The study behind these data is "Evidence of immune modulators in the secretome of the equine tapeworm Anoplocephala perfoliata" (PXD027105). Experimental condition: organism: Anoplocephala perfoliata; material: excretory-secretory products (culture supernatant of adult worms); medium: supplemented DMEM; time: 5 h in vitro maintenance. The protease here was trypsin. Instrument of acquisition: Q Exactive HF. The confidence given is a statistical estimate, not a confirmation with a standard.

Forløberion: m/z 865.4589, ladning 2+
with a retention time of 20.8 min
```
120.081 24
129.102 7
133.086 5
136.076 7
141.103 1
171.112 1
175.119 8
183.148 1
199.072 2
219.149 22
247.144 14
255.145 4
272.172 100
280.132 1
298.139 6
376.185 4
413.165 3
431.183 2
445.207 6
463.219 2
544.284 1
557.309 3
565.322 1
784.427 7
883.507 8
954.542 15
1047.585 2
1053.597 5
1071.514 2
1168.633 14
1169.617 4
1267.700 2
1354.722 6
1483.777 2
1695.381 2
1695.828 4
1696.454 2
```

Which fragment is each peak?
175.119	y1 +R
272.172	y2 +P
557.309	y5 +GID
784.427	y7 +NL
883.507	y8 +V
954.542	y9 +A
1053.597	y10 +V
1168.633	y11 +D
1267.700	y12 +V
1354.722	y13 +S
1483.777	y14 +E
247.144	b2 +FV
376.185	b3 +E
463.219	b4 +S
255.145	y2-NH3
445.207	b4-H2O
544.284	b5-H2O
219.149	a2
171.112	int(VA)
120.081	F immonium

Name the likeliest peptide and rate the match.
FVESVDVAVNLGIDPR
Confidence: high, 99%
Other possibilities: nothing close

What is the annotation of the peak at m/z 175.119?
m/z 175.119 is identified as y1, representing the last residue (R), charge 1+.

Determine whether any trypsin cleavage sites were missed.
No, none.

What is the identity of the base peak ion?
Ion: y2. m/z: 272.172. Corresponds to the last 2 residues (PR), charge 1+.